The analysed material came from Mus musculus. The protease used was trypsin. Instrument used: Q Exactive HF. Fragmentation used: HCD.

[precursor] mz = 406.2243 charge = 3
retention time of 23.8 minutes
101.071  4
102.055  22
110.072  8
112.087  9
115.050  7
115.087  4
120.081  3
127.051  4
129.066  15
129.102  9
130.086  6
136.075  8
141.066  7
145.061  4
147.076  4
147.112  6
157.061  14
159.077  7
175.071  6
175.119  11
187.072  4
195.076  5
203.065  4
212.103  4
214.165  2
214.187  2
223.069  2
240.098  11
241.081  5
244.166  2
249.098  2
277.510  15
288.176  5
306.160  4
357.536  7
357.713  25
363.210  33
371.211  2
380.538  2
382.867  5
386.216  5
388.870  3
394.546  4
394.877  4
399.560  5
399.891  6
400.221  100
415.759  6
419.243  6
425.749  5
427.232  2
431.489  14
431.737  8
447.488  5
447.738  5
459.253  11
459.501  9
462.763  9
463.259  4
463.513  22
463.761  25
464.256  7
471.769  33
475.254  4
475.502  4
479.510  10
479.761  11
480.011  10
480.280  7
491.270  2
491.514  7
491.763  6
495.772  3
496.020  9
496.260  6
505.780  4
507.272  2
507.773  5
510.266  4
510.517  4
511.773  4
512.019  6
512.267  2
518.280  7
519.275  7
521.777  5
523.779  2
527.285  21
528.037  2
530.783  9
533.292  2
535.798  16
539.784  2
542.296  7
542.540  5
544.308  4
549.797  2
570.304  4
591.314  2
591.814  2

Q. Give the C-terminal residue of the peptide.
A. Residue: arginine (R).

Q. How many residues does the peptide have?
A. It contains 9 residues.

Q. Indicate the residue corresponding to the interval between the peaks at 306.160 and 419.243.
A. Spacing 113.083 -> leucine or isoleucine (L/I), residue mass 113.084.

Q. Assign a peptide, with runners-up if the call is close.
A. EQEVRRLMR
Probability correct: 99%

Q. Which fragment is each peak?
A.
- imm. Q, 101.071
- a1, 102.055
- imm. R-NH3, 112.087
- y1, 175.119
- b2-H2O, 240.098
- b2-NH3, 241.081
- y6³⁺, 277.510
- y4²⁺, 288.176
- y2, 306.160
- y5-NH3²⁺, 357.713
- y8³⁺, 363.210
- precursor-H2O³⁺, 400.221
- y6²⁺, 415.759
- y3, 419.243
- b7-NH3²⁺, 447.738
- y7-NH3²⁺, 471.769
- y7²⁺, 480.280
- b8²⁺, 521.777
- y8-NH3²⁺, 535.798
- y8²⁺, 544.308